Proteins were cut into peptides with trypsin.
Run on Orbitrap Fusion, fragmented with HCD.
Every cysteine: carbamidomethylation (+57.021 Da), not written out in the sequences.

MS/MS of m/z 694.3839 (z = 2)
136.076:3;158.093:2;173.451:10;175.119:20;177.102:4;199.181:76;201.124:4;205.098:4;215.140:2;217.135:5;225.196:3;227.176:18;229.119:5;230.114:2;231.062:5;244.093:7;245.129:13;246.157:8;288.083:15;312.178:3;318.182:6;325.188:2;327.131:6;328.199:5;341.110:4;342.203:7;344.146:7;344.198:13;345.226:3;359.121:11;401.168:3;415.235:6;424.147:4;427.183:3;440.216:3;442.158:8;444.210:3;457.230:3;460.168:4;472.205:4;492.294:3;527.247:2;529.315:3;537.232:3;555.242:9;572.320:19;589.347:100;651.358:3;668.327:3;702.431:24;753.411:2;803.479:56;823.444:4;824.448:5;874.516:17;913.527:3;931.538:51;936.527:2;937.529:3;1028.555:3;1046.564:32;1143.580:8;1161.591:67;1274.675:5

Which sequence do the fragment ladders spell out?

The precursor m/z of 694.3839 at charge 2+ translates to a neutral mass of 1386.753 Da.

From the C-terminus, the y series, with water plus one proton (19.018) as its origin:
y1 175.119: +156.101 = R
y2 246.157: +71.038 = A
y3 345.226: +99.069 = V
y4 492.294: +147.068 = F
y5 589.347: +97.053 = P
y6 702.431: +113.084 = L/I
y7 803.479: +101.048 = T
y8 874.516: +71.037 = A
y9 931.538: +57.022 = G
y10 1046.564: +115.026 = D
y11 1161.591: +115.027 = D
y12 1274.675: +113.084 = L/I
Whole peptide (MH+) minus the last y ion: 113.09 = L/I

b-ion series, N-terminus onward, starting at 1.007 (a proton):
b2 227.176: +226.169 = a gap consistent with L/I + L/I
b3 342.203: +115.027 = D
b4 457.230: +115.027 = D

The peptide comes out as LLDDGATIPFVAR, calculated mass 1386.751 Da. Caveat: nothing in these steps tells L from I.

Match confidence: 99%
Peak annotations:
158.093 y1-17
175.119 y1
199.181 a2
201.124 LD-28 internal
215.140 TI internal
217.135 PF-28 internal
227.176 b2
229.119 LD internal
230.114 GAT internal
231.062 DD internal
244.093 DGA internal
245.129 PF internal
246.157 y2
288.083 DDG internal
328.199 y3-17
342.203 b3
344.146 LDD internal
344.198 PFV internal
345.226 y3
359.121 DDGA internal
401.168 LDDG internal
415.235 PFVA internal
457.230 b4
492.294 y4
572.320 y5-17
589.347 y5
668.327 b7-18
702.431 y6
803.479 y7
874.516 y8
913.527 y9-18
931.538 y9
1028.555 y10-18
1046.564 y10
1143.580 y11-18
1161.591 y11
1274.675 y12
Probably mixed in: GFLMIATPLEHR, 2+, precursor 692.87. Ions: b2 205.098, y2 312.178, b3 318.182, y5 651.358, y7 823.444, y8 936.527